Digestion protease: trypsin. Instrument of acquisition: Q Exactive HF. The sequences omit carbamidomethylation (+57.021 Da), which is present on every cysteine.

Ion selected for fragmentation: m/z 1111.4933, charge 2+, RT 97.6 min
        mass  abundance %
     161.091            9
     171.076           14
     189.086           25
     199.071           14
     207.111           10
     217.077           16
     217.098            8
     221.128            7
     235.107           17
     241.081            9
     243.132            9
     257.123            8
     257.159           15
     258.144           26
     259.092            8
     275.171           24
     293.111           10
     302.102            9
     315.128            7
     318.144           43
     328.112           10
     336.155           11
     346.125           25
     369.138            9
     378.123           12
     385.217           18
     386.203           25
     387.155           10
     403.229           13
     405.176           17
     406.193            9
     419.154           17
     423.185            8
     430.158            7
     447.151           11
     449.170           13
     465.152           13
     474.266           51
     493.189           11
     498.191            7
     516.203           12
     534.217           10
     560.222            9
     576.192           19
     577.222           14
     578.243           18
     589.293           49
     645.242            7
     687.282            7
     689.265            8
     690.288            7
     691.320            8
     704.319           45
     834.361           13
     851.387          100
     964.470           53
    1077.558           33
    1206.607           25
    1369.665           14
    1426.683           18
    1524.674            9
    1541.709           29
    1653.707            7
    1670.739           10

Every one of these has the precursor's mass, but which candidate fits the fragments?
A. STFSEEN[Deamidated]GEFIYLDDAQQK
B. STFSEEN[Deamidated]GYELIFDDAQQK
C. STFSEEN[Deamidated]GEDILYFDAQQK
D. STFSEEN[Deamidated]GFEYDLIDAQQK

(B)

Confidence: 99%
Fragment matches:
ion	m/z
a2	161.091
b2-H2O	171.076
b2	189.086
internal-FS-CO	207.111
internal-FS-H2O	217.098
internal-FS	235.107
internal-EE-H2O	241.081
internal-EL	243.132
internal-QQ	257.123
y2-H2O	257.159
y2-NH3	258.144
internal-EE	259.092
y2	275.171
internal-YE	293.111
internal-DAQ	315.128
b3-H2O	318.144
internal-SEE-H2O	328.112
b3	336.155
internal-SEE	346.125
y3-H2O	385.217
y3-NH3	386.203
y3	403.229
b4-H2O	405.176
b4	423.185
internal-DDAQ	430.158
y4	474.266
internal-FSEE	493.189
b5-H2O	534.217
y5	589.293
y6	704.319
y7-NH3	834.361
y7	851.387
y8	964.470
y9	1077.558
y10	1206.607
y11	1369.665
y12	1426.683
y13-NH3	1524.674
y13	1541.709
y14	1670.739